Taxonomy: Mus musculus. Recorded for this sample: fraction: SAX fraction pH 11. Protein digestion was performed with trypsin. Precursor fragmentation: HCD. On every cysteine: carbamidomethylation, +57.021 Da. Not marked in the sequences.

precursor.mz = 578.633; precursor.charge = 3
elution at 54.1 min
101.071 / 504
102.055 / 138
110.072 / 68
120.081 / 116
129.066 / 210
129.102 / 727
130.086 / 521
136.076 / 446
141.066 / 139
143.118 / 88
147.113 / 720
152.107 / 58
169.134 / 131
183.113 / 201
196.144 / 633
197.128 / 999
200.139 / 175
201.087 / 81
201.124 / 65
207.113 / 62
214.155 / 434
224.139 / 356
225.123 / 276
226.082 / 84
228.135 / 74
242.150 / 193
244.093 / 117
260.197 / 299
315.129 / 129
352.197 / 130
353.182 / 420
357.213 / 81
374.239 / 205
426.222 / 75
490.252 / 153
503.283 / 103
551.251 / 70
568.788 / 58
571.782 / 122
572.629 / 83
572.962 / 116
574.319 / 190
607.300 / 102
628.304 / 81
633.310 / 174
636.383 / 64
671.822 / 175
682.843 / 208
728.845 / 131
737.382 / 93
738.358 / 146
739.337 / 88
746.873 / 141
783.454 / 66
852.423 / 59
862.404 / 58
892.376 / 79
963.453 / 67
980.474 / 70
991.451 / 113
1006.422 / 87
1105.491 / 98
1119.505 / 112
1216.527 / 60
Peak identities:
147.113 y1
260.197 y2
374.239 y3
503.283 y4
574.319 y5
737.382 y6
980.474 y8
568.788 y9²⁺
633.310 y10²⁺
682.843 y11²⁺
746.873 y12²⁺
242.150 b2
129.102 y1-H2O
130.086 y1-NH3
357.213 y3-NH3
738.358 y12-NH3²⁺
224.139 b2-H2O
225.123 b2-NH3
352.197 b3-H2O
353.182 b3-NH3
852.423 b7-NH3
426.222 b7-H2O²⁺
490.252 b8-H2O²⁺
571.782 b9-H2O²⁺
607.300 b10-H2O²⁺
671.822 b11-H2O²⁺
728.845 b12-H2O²⁺
101.071 a1
214.155 a2
572.629 parent-H2O³⁺
572.962 parent-NH3³⁺
200.139 QV-CO internal
201.087 AE internal
228.135 QV internal
244.093 DQ internal
315.129 AEN internal
102.055 imm E
136.076 imm Y
Top candidate: QLQVERDQYAENLK
Estimated confidence: firm, 99%
Not ruled out: none
Calculated mass: 1732.8744 Da | Cleavages seen: 11 of 13 | Protein: Golgin subfamily A member 2 (Golga2, Q921M4) | Protein's organism: Mus musculus | Precursor neutral mass: 1732.877 Da | Stretches of unproven order: Q1-L2, D7-Q8